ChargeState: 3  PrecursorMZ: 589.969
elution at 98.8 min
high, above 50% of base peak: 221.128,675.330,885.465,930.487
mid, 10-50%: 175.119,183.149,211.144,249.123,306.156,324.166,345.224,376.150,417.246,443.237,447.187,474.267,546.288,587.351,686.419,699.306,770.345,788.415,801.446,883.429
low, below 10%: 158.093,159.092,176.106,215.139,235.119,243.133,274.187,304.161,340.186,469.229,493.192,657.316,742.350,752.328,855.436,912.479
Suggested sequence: SVHPYDALPLEELER (prob. 0.99)
PTMs: none
Calculated monoisotopic mass: 1766.8839 Da
Share of listed intensity explained: 65%
Cleavages seen: 10 of 14
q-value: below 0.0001
Organism: Ruegeria pomeroyi
Order not fixed by the main ion series: S1-H3, P4-D6
Matched peaks:
158.093 y_1-NH3
175.119 y_1
183.149 int. LP-CO
211.144 int. LP
215.139 int. LE-CO
235.119 int. HP
243.133 int. LE
304.161 y_2
306.156 b_3-H2O
324.166 b_3
340.186 int. PLE
376.150 int. PYD
417.246 y_3
443.237 y_7²⁺
447.187 int. PYDA
469.229 int. PLEE
546.288 y_4
657.316 y_5-H2O
675.330 y_5
699.306 b_6
742.350 a_7
752.328 b_7-H2O
770.345 b_7
788.415 y_6
855.436 a_8
883.429 b_8
885.465 y_7

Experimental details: The study covers Alteromonas macleodii and Ruegeria pomeroyi DSS-3. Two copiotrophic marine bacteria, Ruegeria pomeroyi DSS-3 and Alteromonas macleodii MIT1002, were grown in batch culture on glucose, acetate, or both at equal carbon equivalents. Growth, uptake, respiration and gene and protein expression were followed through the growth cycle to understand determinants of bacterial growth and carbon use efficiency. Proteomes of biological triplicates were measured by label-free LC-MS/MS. The sample: strain: DSS-3; material: cells; medium: glucose + acetate. The protease here was trypsin. Instrument: Orbitrap Fusion.